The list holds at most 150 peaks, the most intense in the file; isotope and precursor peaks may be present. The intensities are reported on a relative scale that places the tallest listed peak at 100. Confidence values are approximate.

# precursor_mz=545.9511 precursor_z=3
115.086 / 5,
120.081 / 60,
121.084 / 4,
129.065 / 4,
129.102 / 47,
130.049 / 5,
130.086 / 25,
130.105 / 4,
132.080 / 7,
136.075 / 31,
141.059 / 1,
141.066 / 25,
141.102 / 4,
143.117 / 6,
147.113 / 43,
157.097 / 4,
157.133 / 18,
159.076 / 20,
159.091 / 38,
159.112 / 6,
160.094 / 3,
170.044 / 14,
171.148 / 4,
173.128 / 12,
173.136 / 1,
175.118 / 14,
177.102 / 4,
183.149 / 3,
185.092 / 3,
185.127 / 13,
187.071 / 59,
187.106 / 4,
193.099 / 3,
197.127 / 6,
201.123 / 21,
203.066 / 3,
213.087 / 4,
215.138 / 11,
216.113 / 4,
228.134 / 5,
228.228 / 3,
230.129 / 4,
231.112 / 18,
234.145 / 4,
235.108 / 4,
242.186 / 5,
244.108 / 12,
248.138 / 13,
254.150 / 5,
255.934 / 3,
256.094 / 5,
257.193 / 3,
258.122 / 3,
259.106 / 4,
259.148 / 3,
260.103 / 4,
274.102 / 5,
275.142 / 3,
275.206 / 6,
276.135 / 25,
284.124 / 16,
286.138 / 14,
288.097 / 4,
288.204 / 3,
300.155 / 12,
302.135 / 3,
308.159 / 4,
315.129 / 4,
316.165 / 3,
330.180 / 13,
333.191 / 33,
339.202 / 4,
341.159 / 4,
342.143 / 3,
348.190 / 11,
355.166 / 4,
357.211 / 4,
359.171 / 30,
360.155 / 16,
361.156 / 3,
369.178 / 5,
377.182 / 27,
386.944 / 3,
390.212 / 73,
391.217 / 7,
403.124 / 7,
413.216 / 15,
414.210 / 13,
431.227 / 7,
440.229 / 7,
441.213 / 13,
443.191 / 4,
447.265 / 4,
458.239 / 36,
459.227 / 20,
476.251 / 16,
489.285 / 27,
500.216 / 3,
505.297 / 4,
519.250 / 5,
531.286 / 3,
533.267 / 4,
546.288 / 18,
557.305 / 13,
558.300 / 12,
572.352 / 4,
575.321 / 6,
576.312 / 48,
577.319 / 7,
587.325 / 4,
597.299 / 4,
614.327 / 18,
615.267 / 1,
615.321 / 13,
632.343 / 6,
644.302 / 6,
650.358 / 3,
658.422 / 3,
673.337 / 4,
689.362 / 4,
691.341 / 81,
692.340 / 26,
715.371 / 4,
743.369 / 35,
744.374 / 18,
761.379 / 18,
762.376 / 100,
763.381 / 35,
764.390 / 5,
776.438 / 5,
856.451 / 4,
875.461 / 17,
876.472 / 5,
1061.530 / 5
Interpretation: QFTVVGELADSVGWK, 0.99
Elemental formula: C75H114N18O23
Precursor error: +0.6 ppm
Matched intensity: 76%
Backbone bonds with an ion: 13 of 14
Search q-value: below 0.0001
Protein's organism: Phaeodactylum tricornutum
Matched peaks: imm(F) = 120.081; imm(F)+i = 121.084; y1-H2O = 129.102; y1-NH3 = 130.086; y1-H2O+i = 130.105; y1 = 147.113; internal-VG = 157.097; internal-LA-CO = 157.133; internal-GE-CO = 159.076; imm(W) = 159.091; internal-SV-CO = 159.112; imm(W)+i = 160.094; internal-TV-CO = 173.128; internal-LA = 185.127; internal-GE = 187.071; internal-SV = 187.106; internal-TV = 201.123; internal-DS = 203.066; internal-GW-CO = 216.113; internal-GW = 244.108; a2 = 248.138; internal-ADS-H2O = 256.094; b2-H2O = 258.122; b2-NH3 = 259.106; internal-ADS = 274.102; b2 = 276.135; internal-DSV-H2O = 284.124; internal-VGE = 286.138; internal-GEL = 300.155; internal-DSV = 302.135; y2-NH3 = 316.165; internal-FTV-H2O = 330.180; y2 = 333.191; internal-FTV = 348.190; internal-TVVG = 357.211; b3-H2O = 359.171; b3-NH3 = 360.155; b3-NH3+i = 361.156; b3 = 377.182; y3 = 390.212; y3+i = 391.217; b4-H2O = 458.239; b4-NH3 = 459.227; b4 = 476.251; y4 = 489.285; b5-H2O = 557.305; b5-NH3 = 558.300; b5 = 575.321; y5 = 576.312; y5+i = 577.319; b6-H2O = 614.327; b6-NH3 = 615.321; b6 = 632.343; y6-H2O = 673.337; y6 = 691.341; y6+i = 692.340; b7-H2O = 743.369; b7-H2O+i = 744.374; b7 = 761.379; y7 = 762.376; y7+i = 763.381; y7+2i = 764.390; b8-H2O = 856.451; y8 = 875.461; y8+i = 876.472; y10 = 1061.530

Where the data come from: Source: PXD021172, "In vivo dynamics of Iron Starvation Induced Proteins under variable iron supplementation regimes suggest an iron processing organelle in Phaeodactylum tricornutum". The sample was sourced from Phaeodactylum tricornutum. Conditions of this sample: material: cells. Proteins were subjected to digestion with trypsin. Instrument used: Q Exactive Plus.